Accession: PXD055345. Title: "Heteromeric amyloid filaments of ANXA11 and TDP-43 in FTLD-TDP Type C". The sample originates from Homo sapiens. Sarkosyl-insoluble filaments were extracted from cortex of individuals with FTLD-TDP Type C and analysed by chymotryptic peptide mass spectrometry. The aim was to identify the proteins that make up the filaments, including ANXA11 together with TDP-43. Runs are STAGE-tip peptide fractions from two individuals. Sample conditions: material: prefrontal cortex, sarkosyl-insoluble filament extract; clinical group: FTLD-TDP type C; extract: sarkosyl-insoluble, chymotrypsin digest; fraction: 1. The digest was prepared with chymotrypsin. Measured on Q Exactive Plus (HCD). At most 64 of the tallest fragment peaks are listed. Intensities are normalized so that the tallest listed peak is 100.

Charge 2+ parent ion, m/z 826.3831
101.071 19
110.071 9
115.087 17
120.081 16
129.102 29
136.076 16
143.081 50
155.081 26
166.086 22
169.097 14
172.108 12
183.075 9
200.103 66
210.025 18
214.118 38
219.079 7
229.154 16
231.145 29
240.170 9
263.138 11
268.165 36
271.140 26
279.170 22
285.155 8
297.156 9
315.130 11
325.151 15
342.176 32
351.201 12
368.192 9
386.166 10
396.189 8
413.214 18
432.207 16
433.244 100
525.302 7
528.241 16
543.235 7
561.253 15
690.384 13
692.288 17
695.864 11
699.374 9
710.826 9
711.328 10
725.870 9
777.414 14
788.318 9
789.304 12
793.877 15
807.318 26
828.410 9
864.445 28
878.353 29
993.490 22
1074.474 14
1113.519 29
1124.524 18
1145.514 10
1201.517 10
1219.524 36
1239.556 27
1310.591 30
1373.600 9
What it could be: {"AAAQADMESSKEPGLF": "near certain, 99%"}
Calculated mass: 1650.7559 Da | Precursor error: -2.6 ppm | Share of listed intensity explained: 66% | Cleavages seen: 12 of 15 | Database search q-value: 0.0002 | Source protein: Guanylate kinase (GUK1, Q16774) | Protein positions: 150-165 | Measured neutral mass: 1650.752 Da | Residues the ladder does not order: K11-E12, P13-G14
Fragment assignments:
166.086: y(1)
279.170: y(2)
433.244: y(4)
690.384: y(6)
777.414: y(7)
864.445: y(8)
993.490: y(9)
1124.524: y(10)
1239.556: y(11)
1310.591: y(12)
143.081: b(2)
214.118: b(3)
342.176: b(4)
413.214: b(5)
528.241: b(6)
788.318: b(8)
1219.524: b(12)
1373.600: b(14)
710.826: y(13)-18^2
325.151: b(4)-17
396.189: b(5)-17
1201.517: b(12)-18
115.087: a(2)
155.081: internal-PG
172.108: internal-AQ-28
200.103: internal-AQ
268.165: internal-PGL
271.140: internal-AAQ
315.130: internal-QAD
386.166: internal-AQAD
432.207: internal-ESSK
101.071: imm(Q)
120.081: imm(F)
711.328: y(13)-18^2 13C